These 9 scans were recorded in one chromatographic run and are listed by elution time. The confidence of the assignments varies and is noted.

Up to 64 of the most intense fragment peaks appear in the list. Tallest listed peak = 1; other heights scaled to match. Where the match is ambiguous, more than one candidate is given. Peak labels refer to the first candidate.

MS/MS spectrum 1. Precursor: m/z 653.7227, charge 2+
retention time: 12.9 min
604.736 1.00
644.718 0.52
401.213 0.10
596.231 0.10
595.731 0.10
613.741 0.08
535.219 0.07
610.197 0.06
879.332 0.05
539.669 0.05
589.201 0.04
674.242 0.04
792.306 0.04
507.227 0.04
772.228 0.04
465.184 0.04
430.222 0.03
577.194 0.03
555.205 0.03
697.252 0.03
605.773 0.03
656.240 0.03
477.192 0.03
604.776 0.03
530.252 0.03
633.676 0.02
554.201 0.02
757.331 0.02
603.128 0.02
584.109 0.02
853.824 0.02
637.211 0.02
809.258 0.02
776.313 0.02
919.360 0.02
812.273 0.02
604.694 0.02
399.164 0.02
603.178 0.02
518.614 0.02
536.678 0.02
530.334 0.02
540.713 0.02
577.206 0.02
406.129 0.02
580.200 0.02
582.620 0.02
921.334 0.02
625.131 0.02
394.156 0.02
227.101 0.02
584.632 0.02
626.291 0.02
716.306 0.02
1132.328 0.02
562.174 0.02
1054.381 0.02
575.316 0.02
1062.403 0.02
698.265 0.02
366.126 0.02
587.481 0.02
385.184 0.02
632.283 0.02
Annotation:
507.227 a6
535.219 b6
577.206 y6-H3PO4
589.201 y12-H2O^2
604.736 precursor-H3PO4^2
632.283 b7
644.718 precursor-H2O^2
674.242 y7-H3PO4
772.228 y7
792.306 b8
879.332 b9
1062.403 b12-H3PO4
Possible sequences:
1. [-17.0265]-QSHGAAPC[+57.0215]SGGS[+79.9663]Q, 85%
2. [-17.0265]-QSHGAAPC[+57.0215]S[+79.9663]GGSQ, 5%
The doubt is over which residue is modified.

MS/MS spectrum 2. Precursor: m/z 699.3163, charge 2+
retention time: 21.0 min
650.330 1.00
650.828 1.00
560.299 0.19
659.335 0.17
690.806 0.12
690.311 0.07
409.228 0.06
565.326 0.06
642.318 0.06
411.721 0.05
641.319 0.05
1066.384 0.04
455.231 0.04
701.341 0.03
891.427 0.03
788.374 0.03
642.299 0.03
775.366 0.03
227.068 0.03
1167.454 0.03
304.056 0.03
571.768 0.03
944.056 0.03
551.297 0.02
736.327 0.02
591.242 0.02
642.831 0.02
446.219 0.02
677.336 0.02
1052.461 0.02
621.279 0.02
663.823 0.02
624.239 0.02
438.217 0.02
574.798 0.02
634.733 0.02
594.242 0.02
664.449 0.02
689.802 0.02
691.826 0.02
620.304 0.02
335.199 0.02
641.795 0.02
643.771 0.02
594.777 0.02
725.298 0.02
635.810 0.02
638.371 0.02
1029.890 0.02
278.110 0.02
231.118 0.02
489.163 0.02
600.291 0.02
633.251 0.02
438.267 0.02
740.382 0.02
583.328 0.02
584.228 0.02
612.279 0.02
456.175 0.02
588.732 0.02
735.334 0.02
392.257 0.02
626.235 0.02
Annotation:
278.110 b3-H3PO4
409.228 y3
411.721 y6^2
446.219 b8-H3PO4^2
455.231 y7^2
489.163 b4
551.297 y9-H2O^2
560.299 y9^2
565.326 y4
650.330 precursor-H3PO4^2
650.828 precursor-H3PO4^2 M+1
677.336 y5-NH3
690.311 precursor-H2O^2
690.806 precursor-NH3^2
735.334 b7-H3PO4
891.427 b8-H3PO4
Possible sequences:
1. [-17.0265]-QS[+79.9663]PLSQERPHR, 85%
2. [-17.0265]-QSPLS[+79.9663]QERPHR, 15%
The doubt is over which residue is modified.

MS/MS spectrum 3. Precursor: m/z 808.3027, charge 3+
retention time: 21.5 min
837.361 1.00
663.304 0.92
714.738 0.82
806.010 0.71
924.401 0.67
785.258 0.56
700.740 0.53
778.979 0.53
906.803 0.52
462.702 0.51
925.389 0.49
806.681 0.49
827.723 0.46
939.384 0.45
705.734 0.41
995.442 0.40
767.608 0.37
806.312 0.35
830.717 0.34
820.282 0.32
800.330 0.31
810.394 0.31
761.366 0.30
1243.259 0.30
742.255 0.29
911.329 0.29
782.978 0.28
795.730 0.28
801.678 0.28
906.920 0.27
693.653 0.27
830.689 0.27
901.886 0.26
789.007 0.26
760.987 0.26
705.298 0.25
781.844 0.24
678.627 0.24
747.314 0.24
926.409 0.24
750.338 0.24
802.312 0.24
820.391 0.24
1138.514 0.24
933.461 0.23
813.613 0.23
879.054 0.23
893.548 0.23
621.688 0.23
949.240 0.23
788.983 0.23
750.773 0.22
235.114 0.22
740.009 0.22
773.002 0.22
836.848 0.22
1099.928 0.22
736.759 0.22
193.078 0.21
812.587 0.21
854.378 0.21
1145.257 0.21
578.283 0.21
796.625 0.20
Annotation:
462.702 y9^2
621.688 b11^2
663.304 y6
705.734 b12-H2O^2
714.738 b12^2
750.338 y7
785.258 b14-NH3^2
802.312 precursor-H2O^3
837.361 y8
924.401 y9
995.442 y10
Possible sequences:
1. EGDS[+79.9663]DRDTGNDWASSSSEANSR, 70%
2. EGDSDRDT[+79.9663]GNDWASSSSEANSR, 20%
The doubt is over which residue is modified.

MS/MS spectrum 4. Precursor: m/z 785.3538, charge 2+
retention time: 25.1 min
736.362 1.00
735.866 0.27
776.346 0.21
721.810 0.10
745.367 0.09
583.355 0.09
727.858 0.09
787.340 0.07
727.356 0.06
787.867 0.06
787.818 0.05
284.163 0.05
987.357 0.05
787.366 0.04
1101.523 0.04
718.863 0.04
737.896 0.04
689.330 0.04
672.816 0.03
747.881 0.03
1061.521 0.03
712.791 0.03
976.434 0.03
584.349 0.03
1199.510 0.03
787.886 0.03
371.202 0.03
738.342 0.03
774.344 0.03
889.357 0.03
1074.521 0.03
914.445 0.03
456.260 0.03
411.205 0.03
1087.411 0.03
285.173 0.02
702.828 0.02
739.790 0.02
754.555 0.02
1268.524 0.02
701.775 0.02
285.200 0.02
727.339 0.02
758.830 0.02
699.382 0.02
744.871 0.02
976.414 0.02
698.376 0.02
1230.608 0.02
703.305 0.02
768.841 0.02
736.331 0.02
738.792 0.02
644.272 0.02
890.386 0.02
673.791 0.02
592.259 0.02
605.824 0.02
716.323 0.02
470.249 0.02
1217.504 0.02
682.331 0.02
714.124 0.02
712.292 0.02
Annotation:
371.202 y3
411.205 b4-H3PO4
583.355 y5
698.376 y6
703.305 b12-H2O^2
712.292 b12^2
736.362 precursor-H3PO4^2
774.344 b7-H3PO4
776.346 precursor-H2O^2
914.445 y8
987.357 b8
1061.521 y9
1101.523 b10-H3PO4
1199.510 b10
1268.524 b11-H2O
Possible sequences:
1. RQGS[+79.9663]FSEDVISHK, 98%

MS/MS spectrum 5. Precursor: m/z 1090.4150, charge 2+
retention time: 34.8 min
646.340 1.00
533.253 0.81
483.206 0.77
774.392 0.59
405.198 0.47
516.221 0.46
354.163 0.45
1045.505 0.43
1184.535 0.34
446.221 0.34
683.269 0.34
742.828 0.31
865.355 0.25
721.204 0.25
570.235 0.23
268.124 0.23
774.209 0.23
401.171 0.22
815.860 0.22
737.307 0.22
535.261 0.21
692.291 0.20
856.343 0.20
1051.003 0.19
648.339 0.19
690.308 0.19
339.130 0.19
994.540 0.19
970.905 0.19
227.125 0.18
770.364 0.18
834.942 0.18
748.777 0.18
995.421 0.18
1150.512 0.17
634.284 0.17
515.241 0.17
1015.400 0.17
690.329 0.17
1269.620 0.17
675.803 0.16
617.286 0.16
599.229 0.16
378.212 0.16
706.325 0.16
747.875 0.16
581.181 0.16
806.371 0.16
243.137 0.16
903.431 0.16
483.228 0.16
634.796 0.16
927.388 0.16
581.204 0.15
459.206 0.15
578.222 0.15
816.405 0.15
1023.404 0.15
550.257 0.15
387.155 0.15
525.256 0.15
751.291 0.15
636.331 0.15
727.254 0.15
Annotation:
354.163 b3
405.198 y3
459.206 int EIES
483.206 b4
515.241 y4-H2O
516.221 y4-NH3
533.253 y4
570.235 b5
646.340 y5
692.291 y11-H3PO4^2
774.392 y6
903.431 y7
Possible sequences:
1. [-17.0265]-QEIESETT[+79.9663]S[+79.9663]EEQIQEEK, 45%
2. [-17.0265]-QEIESET[+79.9663]TS[+79.9663]EEQIQEEK, 25%
3. [-17.0265]-QEIESET[+79.9663]T[+79.9663]SEEQIQEEK, 25%
The doubt is over which residue is modified.

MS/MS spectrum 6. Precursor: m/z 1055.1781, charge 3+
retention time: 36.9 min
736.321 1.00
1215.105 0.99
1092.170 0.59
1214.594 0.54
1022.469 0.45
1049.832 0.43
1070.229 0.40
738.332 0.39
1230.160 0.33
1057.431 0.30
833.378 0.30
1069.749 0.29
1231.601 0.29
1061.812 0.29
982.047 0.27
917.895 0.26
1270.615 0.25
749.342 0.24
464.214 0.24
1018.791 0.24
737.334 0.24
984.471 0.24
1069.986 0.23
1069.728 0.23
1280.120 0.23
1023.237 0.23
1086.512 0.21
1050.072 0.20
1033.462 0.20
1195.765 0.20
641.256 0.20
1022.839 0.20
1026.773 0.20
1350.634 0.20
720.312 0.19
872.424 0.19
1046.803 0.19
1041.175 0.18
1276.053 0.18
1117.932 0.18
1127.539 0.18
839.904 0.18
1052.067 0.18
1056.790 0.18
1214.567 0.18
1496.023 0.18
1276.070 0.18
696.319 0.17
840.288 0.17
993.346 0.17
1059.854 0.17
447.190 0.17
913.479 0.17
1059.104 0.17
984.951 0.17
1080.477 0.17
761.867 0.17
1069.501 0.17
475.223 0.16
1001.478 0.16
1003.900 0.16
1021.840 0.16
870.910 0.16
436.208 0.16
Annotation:
464.214 b5
736.321 b8
833.378 b9
870.910 y16^2
1214.594 y23^2
1215.105 y23^2 M+1
1350.634 y26^2
Possible sequences:
1. YGGSVGSQPPPVAPEPGPVPSS[+79.9663]PSQEPPTKR, 25%
2. YGGSVGSQPPPVAPEPGPVPS[+79.9663]SPSQEPPTKR, 15%
3. YGGSVGSQPPPVAPEPGPVPSSPS[+79.9663]QEPPTKR, 10%
4. YGGSVGSQPPPVAPEPGPVPSSPSQEPPT[+79.9663]KR, 5%
The doubt is over which residue is modified.

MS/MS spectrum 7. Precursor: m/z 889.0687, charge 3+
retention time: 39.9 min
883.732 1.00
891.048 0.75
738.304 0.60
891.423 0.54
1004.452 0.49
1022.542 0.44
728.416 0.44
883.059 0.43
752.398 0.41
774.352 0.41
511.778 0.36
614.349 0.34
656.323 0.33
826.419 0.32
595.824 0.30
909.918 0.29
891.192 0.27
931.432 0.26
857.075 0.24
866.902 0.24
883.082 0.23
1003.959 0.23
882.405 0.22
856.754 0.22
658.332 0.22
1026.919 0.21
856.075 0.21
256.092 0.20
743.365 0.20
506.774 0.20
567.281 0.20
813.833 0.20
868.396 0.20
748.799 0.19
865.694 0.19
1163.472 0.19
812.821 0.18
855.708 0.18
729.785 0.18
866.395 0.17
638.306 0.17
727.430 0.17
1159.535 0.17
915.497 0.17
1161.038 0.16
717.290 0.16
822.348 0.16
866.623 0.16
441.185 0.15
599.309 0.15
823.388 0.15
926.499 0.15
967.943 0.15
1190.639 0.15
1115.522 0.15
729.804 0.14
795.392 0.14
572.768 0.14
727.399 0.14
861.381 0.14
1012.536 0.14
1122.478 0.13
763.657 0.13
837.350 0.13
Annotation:
511.778 y10^2
567.281 b6-H3PO4
595.824 y12^2
826.419 y8
883.082 precursor-H2O^3
1022.542 y10
1163.472 b11
1190.639 y12
Possible sequences:
1. T[+79.9663]PTPSTPGDTQPNTPAPVPPAEDGIK, 15%
2. TPTPST[+79.9663]PGDTQPNTPAPVPPAEDGIK, 15%
3. TPTPS[+79.9663]TPGDTQPNTPAPVPPAEDGIK, 10%
4. TPT[+79.9663]PSTPGDTQPNTPAPVPPAEDGIK, 10%
The doubt is over which residue is modified.

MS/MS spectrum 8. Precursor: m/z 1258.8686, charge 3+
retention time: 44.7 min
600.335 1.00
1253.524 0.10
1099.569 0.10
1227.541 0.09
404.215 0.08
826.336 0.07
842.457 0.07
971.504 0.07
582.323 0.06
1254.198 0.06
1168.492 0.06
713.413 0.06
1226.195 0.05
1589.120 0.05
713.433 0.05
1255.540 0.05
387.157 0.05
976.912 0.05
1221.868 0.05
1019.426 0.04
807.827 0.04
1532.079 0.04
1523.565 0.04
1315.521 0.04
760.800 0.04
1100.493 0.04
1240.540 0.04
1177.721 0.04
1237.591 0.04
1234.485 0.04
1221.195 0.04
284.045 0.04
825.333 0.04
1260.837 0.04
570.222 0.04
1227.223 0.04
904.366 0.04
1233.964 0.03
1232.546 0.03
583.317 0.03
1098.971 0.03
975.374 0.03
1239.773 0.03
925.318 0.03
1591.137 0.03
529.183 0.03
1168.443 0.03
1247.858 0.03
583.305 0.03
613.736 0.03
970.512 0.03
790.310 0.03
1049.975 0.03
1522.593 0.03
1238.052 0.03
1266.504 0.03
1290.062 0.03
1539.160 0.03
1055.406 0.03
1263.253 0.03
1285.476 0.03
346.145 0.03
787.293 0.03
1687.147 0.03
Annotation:
404.215 y3
582.323 y5-H2O
583.305 y5-NH3
600.335 y5
713.413 y6
825.333 b15^2
842.457 y7
904.366 b17^2
970.512 y8
1019.426 y17-NH3^2
1049.975 y19-H3PO4^2
1098.971 y19^2
1099.569 y9
1168.443 b22-H3PO4^2
1226.195 precursor-H3PO4^3
1255.540 y22^2
1522.593 b27-H2O^2
1539.160 b28-H3PO4^2
Possible sequences:
1. NGFPHPEPDC[+57.0215]NPSEAASEESNS[+79.9663]EIEQEIPVEQK, 50%
2. NGFPHPEPDC[+57.0215]NPSEAASEES[+79.9663]NSEIEQEIPVEQK, 35%
3. NGFPHPEPDC[+57.0215]NPSEAAS[+79.9663]EESNSEIEQEIPVEQK, 5%
The doubt is over which residue is modified.

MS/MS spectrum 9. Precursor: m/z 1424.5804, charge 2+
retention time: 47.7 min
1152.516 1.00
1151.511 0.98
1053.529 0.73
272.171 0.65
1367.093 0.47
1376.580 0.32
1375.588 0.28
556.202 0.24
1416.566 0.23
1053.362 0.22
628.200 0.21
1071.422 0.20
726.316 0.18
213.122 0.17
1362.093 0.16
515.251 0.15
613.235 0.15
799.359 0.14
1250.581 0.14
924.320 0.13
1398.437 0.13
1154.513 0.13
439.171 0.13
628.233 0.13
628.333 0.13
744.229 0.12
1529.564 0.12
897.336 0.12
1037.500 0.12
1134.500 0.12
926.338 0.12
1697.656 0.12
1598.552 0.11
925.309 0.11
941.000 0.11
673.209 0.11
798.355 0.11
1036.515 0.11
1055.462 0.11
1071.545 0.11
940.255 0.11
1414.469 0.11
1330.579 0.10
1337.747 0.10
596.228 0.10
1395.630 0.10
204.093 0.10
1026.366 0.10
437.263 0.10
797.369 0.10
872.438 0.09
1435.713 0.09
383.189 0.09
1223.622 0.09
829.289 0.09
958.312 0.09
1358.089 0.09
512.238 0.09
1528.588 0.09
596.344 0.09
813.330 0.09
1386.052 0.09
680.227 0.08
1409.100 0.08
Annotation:
272.171 y2
439.171 y3
515.251 y5-H3PO4
556.202 b5
613.235 y5
628.333 y6-H3PO4
726.316 y6
797.369 y7
924.320 b8
1053.362 b9
1053.529 y10-H3PO4
1134.500 y10-NH3
1151.511 y10
1152.516 y10 M+1
1223.622 y12-H3PO4
1250.581 y11
1375.588 precursor-H3PO4^2
1414.469 b12
1697.656 b15
Possible sequences:
1. [-17.0265]-QENSNAC[+57.0215]HEMDDIAVPQEALSSS[+79.9663]PR, 98%

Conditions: The sample derives from Homo sapiens. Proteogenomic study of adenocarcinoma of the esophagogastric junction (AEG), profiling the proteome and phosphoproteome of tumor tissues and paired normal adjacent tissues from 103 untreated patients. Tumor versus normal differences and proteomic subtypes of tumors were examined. The peptides come from proteins digested with trypsin. Instrument of acquisition: autoflex.